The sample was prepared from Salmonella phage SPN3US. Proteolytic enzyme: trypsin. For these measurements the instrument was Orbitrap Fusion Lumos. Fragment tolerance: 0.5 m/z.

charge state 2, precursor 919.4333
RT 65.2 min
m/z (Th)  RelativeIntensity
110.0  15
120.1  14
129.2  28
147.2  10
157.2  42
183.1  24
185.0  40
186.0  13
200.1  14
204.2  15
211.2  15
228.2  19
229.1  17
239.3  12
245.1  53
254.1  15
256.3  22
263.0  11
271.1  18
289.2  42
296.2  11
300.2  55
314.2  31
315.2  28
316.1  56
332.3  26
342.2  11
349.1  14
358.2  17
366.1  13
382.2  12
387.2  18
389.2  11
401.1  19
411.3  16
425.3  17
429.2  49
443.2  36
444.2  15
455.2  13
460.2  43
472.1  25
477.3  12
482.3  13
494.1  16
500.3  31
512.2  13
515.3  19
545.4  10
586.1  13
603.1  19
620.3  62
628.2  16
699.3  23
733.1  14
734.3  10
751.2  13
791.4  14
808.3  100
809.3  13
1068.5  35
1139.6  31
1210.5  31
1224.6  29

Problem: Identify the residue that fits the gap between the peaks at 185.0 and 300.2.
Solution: Spacing 115.2 -> aspartate (D), residue mass 115.0.

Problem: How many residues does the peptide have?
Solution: The peptide has 17 residues.

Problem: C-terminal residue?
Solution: Lysine, K.

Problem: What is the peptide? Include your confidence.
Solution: ALDEAQAAFLGMC[Carbamidomethyl]QQGK
Confidence in the match: very high

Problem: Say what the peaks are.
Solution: 120.1 is F immonium | 129.2 is y1-H2O | 147.2 is y1 | 157.2 is a2 | 185.0 is b2 | 204.2 is y2 | 300.2 is b3 | 314.2 is y3-H2O | 332.3 is y3 | 401.1 is a4 | 429.2 is b4 | 443.2 is y4-NH3 | 460.2 is y4 | 472.1 is a5 | 500.3 is b5 | 620.3 is y5 | 628.2 is b6 | 699.3 is b7 | 734.3 is y6-NH3 | 751.2 is y6 | 791.4 is y7-NH3 | 808.3 is y7 | 809.3 is y7 isotope | 1068.5 is y9 | 1139.6 is y10 | 1210.5 is y11